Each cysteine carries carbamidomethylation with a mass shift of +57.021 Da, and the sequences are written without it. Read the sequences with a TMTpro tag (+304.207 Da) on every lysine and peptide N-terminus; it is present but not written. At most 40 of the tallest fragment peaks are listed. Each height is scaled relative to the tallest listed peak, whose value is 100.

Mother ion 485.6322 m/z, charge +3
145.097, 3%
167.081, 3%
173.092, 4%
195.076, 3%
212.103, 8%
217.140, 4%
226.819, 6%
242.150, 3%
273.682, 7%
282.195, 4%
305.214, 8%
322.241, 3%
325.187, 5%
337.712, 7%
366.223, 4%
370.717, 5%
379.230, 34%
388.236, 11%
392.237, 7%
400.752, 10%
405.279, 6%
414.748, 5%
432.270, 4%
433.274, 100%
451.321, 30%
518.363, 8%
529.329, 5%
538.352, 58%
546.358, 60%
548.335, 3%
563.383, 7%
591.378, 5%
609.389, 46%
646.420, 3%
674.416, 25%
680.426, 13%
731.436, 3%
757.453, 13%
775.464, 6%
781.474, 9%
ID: QLQTAASK
Match probability: 99%
Modified residues: only the fixed ones
Chemical formula: C51[13C]14H113N13[15N]4O19
Calculated monoisotopic mass: 1453.8750 Da
Mass error: -0.1 ppm
Bonds covered: 7 of 7
Order not fixed by the main ion series: none
Interpreted peaks: 433.274 -> b1 | 546.358 -> b2 | 538.352 -> y2 | 609.389 -> y3 | 451.321 -> y1 | 674.416 -> b3 | 757.453 -> b4-H2O | 680.426 -> y4 | 781.474 -> y5 | 305.214 -> tag ion | 518.363 -> a2 | 775.464 -> b4 | 405.279 -> a1 | 591.378 -> y3-H2O | 529.329 -> b2-NH3 | 173.092 -> TA internal | 145.097 -> TA-CO internal | 242.150 -> LQ internal | 646.420 -> a3

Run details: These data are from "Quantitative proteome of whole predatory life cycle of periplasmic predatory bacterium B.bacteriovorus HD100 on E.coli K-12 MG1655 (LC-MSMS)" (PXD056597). Sample species: Bdellovibrio bacteriovorus HD100. Recorded for this sample: strain: HD100 and K-12 MG1655; material: cell pellet; genotype: wild type; medium: Ca/HEPES buffer. The peptides result from digestion with trypsin. Acquisition was done on Orbitrap Fusion Lumos.